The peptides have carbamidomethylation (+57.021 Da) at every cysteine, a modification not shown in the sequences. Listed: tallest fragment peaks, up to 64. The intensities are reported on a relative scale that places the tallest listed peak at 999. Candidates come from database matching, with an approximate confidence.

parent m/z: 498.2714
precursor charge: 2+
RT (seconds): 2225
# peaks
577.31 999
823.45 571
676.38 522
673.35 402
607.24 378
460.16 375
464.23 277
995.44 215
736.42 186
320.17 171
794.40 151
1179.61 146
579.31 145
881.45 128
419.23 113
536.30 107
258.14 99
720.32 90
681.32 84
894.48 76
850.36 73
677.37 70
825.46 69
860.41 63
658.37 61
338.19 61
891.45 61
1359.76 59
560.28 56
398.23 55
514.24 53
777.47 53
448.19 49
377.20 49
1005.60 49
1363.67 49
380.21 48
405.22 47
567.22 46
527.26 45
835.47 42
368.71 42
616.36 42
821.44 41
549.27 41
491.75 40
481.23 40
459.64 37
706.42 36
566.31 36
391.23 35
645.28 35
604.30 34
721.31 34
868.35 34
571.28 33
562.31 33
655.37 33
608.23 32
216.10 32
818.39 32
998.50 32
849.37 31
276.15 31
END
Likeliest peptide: TAFVLSMAR [very strong]
Elemental formula: C44H74N12O12S
Theoretical neutral mass: 994.5270 Da
Mass error: +1.3 ppm
Precursor neutral mass: 994.528 Da
Residues whose order the peaks leave open: M7-R9
Peak identities: y3+ (377.20), a4+ (391.23), b4+ (419.23), y4+ (464.23), y5-NH3+ (560.28), y5+ (577.31), y6-H2O+ (658.37), y6+ (676.38), y7+ (823.45), y8+ (894.48)

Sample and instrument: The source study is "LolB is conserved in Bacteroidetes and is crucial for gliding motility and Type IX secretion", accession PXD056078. Source species: Flavobacterium johnsoniae. Digestion protease: trypsin. Mass spectrometer used: timsTOF Pro.